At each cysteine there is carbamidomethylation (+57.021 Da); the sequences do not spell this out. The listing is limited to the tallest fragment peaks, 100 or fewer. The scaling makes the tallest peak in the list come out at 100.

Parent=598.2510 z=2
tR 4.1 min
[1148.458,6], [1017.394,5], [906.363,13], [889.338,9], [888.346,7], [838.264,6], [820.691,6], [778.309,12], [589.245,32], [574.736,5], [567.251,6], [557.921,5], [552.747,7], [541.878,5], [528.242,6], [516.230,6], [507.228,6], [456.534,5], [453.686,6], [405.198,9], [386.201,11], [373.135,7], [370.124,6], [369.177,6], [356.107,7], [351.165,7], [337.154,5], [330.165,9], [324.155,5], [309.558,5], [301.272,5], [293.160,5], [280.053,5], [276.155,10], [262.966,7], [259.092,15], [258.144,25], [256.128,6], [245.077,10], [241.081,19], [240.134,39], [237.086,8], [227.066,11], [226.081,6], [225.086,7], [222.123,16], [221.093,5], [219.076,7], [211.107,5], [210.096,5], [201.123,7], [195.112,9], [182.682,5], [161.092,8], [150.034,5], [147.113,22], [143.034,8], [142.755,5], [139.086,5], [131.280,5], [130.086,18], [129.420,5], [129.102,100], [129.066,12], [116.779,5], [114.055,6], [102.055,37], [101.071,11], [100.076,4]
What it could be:
1. KEEDSSEDEK (confidence 0.90)
Modifications: none | Molecular formula: C46H74N12O25 | Calculated mass: 1194.4888 Da | Error: -1.1 ppm | Matched intensity: 40% | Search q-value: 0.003 | Neutral mass: 1194.487 Da
Annotated peaks:
129.102 y1-H2O
240.134 b2-H2O
102.055 immonium E
589.245 b5
258.144 b2
147.113 y1
130.086 y1-NH3
276.155 y2
369.177 b3-H2O

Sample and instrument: The digesting enzyme was trypsin. Note that the instrument was Q Exactive.